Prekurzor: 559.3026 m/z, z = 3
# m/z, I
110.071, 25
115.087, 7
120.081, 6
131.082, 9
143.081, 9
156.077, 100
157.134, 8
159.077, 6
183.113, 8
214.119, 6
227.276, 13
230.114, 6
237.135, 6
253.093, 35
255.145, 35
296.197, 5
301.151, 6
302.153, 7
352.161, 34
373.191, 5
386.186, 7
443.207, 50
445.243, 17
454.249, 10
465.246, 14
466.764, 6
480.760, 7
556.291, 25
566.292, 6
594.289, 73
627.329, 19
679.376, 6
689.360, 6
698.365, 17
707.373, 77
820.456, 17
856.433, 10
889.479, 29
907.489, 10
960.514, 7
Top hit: DHVLELLSAAAIGMVH (prob. 99%)
Chemical formula: C74H122N20O22S; Monoisotopic mass: 1674.8763 Da; Bonds covered: 14 of 15; Measured neutral mass: 1674.886 Da; Residues whose order the peaks leave open: D1-H2
Interpreted peaks: 110.071 -> immonium H; 115.087 -> internal AA-CO; 131.082 -> internal SA-CO; 143.081 -> internal AA; 156.077 -> y(1); 159.077 -> internal SA; 214.119 -> internal AAA; 230.114 -> internal SAA; 237.135 -> y(2)-H2O; 253.093 -> b(2); 255.145 -> y(2); 301.151 -> internal SAAA; 302.153 -> internal IGM; 352.161 -> b(3); 373.191 -> internal AIGM; 386.186 -> y(3); 443.207 -> y(4); 445.243 -> b(8)-H2O²⁺; 454.249 -> b(8)²⁺; 465.246 -> b(4); 480.760 -> b(9)-H2O²⁺; 556.291 -> y(5); 566.292 -> a(5); 594.289 -> b(5); 627.329 -> y(6); 679.376 -> a(6); 689.360 -> b(6)-H2O; 698.365 -> y(7); 707.373 -> b(6); 820.456 -> b(7); 856.433 -> y(9); 889.479 -> b(8)-H2O; 907.489 -> b(8); 960.514 -> b(9)-H2O

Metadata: Proteins were subjected to digestion with trypsin. MS2 fragmentation method: HCD.